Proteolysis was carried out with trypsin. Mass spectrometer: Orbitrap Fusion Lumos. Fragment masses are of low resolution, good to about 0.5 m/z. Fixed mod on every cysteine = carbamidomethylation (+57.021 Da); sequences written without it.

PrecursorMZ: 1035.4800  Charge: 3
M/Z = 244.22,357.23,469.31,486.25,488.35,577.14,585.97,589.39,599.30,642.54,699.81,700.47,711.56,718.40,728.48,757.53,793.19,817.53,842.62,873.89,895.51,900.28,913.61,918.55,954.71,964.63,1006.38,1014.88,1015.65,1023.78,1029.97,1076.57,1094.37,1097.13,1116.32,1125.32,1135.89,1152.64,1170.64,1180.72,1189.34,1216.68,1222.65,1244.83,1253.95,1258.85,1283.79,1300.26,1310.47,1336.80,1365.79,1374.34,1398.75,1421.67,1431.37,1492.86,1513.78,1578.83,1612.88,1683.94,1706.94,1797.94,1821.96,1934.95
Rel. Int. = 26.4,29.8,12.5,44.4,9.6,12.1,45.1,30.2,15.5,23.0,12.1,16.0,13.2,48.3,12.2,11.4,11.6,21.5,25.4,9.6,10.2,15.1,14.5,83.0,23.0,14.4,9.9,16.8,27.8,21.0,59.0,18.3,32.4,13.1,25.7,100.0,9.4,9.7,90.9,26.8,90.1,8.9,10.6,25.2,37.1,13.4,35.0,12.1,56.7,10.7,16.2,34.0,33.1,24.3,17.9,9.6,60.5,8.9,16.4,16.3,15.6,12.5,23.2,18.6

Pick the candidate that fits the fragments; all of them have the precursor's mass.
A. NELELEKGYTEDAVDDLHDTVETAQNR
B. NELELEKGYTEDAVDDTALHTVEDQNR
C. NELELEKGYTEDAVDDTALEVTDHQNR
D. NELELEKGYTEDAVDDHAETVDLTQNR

Candidate A. b and y ions that find a matching peak: 40 for A, 32 for B, 31 for C and 32 for D.

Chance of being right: 0.99
Fragment assignments:
244.22  b2
357.23  b3
469.31  b4-NH3
486.25  b4
488.35  y4
585.97  y10²⁺
589.39  y5
599.30  b5
642.54  y11²⁺
700.47  y6-H2O or a6
711.56  b12²⁺
718.40  y6
728.48  b6
757.53  y13²⁺
793.19  y21³⁺
817.53  y7
842.62  y15²⁺
895.51  b8-H2O
900.28  y16²⁺
913.61  b8
918.55  y8
954.71  y25³⁺
964.63  y17²⁺
1014.88  y18²⁺
1076.57  b9
1094.37  b19²⁺
1116.32  y20-H2O²⁺
1125.32  y20²⁺
1152.64  y10-H2O
1170.64  y10
1189.34  y21²⁺
1244.83  y22-H2O²⁺
1253.95  y22²⁺
1258.85  b22²⁺
1283.79  y11
1300.26  b23-H2O²⁺
1310.47  y23²⁺
1365.79  y24-H2O²⁺
1398.75  y12
1421.67  b12
1431.37  y25²⁺
1492.86  b13
1513.78  y13
1612.88  y14
1683.94  y15
1706.94  b15
1821.96  b16
1934.95  b17